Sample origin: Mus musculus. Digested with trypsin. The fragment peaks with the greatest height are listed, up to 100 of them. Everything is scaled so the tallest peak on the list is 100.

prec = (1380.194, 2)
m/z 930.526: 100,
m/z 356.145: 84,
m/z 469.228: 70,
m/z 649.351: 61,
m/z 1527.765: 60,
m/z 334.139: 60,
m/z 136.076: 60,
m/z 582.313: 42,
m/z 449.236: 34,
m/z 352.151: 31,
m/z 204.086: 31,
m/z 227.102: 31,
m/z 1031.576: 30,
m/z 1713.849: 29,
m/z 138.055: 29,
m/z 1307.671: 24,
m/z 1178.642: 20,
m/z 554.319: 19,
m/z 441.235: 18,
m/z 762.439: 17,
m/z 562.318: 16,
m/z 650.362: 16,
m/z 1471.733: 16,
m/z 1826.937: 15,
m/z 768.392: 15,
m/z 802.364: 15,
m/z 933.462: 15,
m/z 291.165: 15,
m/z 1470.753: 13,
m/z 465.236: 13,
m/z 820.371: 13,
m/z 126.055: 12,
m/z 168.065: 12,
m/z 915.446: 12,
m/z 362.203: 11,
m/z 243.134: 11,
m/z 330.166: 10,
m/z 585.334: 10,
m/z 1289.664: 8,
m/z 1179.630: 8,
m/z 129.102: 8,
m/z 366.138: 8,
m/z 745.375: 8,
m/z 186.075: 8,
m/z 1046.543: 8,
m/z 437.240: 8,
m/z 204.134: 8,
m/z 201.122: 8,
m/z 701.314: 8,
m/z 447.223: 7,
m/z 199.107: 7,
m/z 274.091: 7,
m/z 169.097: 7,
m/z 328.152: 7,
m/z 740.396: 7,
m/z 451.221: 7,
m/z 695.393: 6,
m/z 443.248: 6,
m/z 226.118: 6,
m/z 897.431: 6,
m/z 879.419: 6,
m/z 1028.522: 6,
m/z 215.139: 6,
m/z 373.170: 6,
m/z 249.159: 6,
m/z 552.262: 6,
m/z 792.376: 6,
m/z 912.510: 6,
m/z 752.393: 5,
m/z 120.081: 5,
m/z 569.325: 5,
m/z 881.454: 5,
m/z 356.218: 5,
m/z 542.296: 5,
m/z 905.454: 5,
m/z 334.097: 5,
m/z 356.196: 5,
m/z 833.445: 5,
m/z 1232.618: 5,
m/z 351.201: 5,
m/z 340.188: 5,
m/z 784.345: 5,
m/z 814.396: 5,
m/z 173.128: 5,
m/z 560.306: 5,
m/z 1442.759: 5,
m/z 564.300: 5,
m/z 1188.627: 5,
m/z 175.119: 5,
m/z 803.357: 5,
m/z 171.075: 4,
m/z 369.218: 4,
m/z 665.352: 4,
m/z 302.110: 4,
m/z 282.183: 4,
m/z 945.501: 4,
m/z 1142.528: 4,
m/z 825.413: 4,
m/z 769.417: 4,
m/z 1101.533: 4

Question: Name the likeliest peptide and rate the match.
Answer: TSYLPEEILWGYEFTPAISLSASGK
Confidence in the match: 0.99
Could also be: none

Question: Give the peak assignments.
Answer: 930.53 [y10], 356.15 [int. PEE], 469.23 [int. LPEE], 649.35 [y7], 1527.77 [y15], 334.14 [b3-H2O], 136.08 [Imm-Y], 582.31 [int. PEEIL], 449.24 [y5], 352.15 [b3], 227.10 [int. PE], 1031.58 [y11], 1713.85 [y16], 1307.67 [y13], 1178.64 [y12], 762.44 [y8], 562.32 [y6], 1826.94 [y17], 768.39 [int. PEEILW], 802.36 [b7-H2O], 933.46 [b8], 291.17 [y3], 1470.75 [y14], 465.24 [b4], 820.37 [b7], 915.45 [b8-H2O], 362.20 [y4], 243.13 [int. EI], 129.10 [y1-H2O], 1046.54 [b9], 437.24 [a4], 204.13 [y2], 201.12 [int. IS], 447.22 [b4-H2O], 199.11 [int. TP], 169.10 [int. PA], 1028.52 [b9-H2O], 215.14 [int. EI-CO], 792.38 [a7], 912.51 [y10-H2O], 120.08 [Imm-F], 356.22 [int. EIL], 542.30 [int. EILW], 905.45 [y17-NH3 2+], 1232.62 [b10], 340.19 [int. LPE], 173.13 [int. IS-CO], 171.08 [b2-H2O], 282.18 [int. PAI]

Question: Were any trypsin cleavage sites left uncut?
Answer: It has none.

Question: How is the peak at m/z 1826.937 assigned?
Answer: The m/z 1826.937 peak is y17, meaning the last 17 residues (LWGYEFTPAISLSASGK), charge 1+.